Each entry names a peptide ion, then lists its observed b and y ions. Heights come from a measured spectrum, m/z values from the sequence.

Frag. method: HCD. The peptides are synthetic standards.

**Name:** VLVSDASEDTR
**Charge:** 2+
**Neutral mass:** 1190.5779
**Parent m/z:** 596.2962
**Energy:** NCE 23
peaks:
175.119 (11) (y1)
213.160 (953) (b2)
276.167 (105) (y2)
312.228 (262) (b3)
391.194 (29) (y3)
399.260 (68) (b4)
440.686 (8) (y8^2)
490.220 (334) (y9^2)
514.287 (56) (b5)
520.236 (52) (y4)
546.762 (82) (y10^2)
585.324 (49) (b6)
607.268 (191) (y5)
672.356 (11) (b7)
678.305 (163) (y6)
793.332 (238) (y7)
801.399 (9) (b8)
880.364 (918) (y8)
916.426 (39) (b9)
979.433 (1000) (y9)
1092.517 (55) (y10)
//

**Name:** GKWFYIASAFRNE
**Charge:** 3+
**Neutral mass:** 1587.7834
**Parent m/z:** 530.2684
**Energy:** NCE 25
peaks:
148.060 (80) (y1)
186.124 (109) (b2)
262.103 (19) (y2)
283.140 (61) (y4^2)
318.659 (84) (y5^2)
341.671 (38) (b5^2)
362.175 (141) (y6^2)
372.203 (28) (b3)
397.693 (96) (y7^2)
398.213 (92) (b6^2)
418.204 (123) (y3)
433.732 (59) (b7^2)
454.235 (37) (y8^2)
477.248 (32) (b8^2)
565.273 (794) (y4)
636.310 (476) (y5)
664.351 (64) (b11^2)
682.335 (470) (b5)
721.372 (17) (b12^2)
723.342 (1000) (y6)
766.388 (13) (y12^2)
794.379 (670) (y7)
795.419 (428) (b6)
866.456 (135) (b7)
907.463 (34) (y8)
953.488 (34) (b8)
//

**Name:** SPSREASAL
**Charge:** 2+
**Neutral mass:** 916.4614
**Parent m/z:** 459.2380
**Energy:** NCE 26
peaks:
132.102 (564) (y1)
185.092 (70) (b2)
203.139 (269) (y2)
272.124 (5) (b3)
279.138 (9) (b5^2)
290.171 (48) (y3)
314.656 (64) (b6^2)
358.172 (146) (b7^2)
361.208 (6) (y4)
393.691 (229) (b8^2)
415.722 (247) (y8^2)
428.225 (32) (b4)
557.268 (33) (b5)
628.305 (219) (b6)
646.352 (33) (y6)
715.337 (565) (b7)
733.384 (242) (y7)
786.374 (1000) (b8)
830.437 (33) (y8)
//

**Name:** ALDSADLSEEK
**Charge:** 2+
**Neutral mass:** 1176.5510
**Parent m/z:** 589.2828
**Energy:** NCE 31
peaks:
147.113 (313) (y1)
185.128 (440) (b2)
276.155 (99) (y2)
300.155 (177) (b3)
387.187 (79) (b4)
405.198 (53) (y3)
492.230 (149) (y4)
553.764 (45) (y10^2)
605.314 (107) (y5)
720.341 (229) (y6)
791.378 (212) (y7)
878.410 (307) (y8)
993.437 (1000) (y9)
//

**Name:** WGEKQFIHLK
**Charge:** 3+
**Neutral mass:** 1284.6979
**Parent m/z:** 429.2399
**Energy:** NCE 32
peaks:
147.113 (556) (y1)
199.132 (115) (y3^2)
244.108 (47) (b2)
255.674 (42) (y4^2)
260.197 (685) (y2)
329.208 (49) (y5^2)
373.151 (34) (b3)
393.237 (21) (y6^2)
397.256 (1000) (y3)
457.285 (237) (y7^2)
501.246 (198) (b4)
510.340 (463) (y4)
521.806 (37) (y8^2)
550.317 (348) (y9^2)
629.304 (45) (b5)
657.408 (628) (y5)
776.373 (36) (b6)
785.467 (353) (y6)
889.457 (25) (b7)
913.562 (77) (y7)
//

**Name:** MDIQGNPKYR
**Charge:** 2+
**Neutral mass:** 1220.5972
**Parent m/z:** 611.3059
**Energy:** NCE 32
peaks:
175.119 (189) (y1)
247.075 (660) (b2)
338.182 (132) (y2)
339.190 (24) (y5^2)
360.159 (194) (b3)
367.701 (28) (y6^2)
431.730 (185) (y7^2)
466.277 (24) (y3)
488.272 (367) (y8^2)
545.239 (22) (b5)
545.786 (157) (y9^2)
563.330 (536) (y4)
659.282 (29) (b6)
677.373 (148) (y5)
734.394 (1000) (y6)
862.453 (646) (y7)
975.537 (168) (y8)
1047.493 (25) (b9)
1090.564 (134) (y9)
//